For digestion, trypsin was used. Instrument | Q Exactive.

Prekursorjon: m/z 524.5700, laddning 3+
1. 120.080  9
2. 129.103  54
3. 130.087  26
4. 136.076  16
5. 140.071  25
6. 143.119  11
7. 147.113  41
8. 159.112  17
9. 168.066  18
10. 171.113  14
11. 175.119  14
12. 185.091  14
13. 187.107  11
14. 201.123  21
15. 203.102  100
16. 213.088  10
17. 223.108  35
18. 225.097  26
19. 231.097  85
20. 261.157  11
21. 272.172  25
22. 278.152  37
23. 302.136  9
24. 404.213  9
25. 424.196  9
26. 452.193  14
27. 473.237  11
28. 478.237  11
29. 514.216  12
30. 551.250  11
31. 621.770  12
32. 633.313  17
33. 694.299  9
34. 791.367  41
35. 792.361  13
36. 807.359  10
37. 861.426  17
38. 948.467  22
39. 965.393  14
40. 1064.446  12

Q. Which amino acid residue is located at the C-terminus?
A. Residue: lysine (K).

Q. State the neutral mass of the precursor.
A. 1570.688 Da; that is (m/z − 1.00728) times 3.

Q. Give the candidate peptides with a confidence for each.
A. TEVAAGDHPTDAEMK 0.99

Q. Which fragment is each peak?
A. y1-H2O 129.103 | y1-NH3 130.087 | internal-VA-CO 143.119 | y1 147.113 | internal-VA 171.113 | a2 203.102 | b2-H2O 213.088 | b2 231.097 | y2 278.152 | y4 478.237 | internal-PTDAE 514.216 | y12^2+ 621.770 | y6 694.299 | y7 791.367

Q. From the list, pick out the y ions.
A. y1, y2, y4, y6, y7 and y12.

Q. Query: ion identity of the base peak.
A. The peak at m/z 203.102 comes from a2, that is, the first 2 residues (TE), charge 1+, minus CO.

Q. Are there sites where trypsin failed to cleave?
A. No.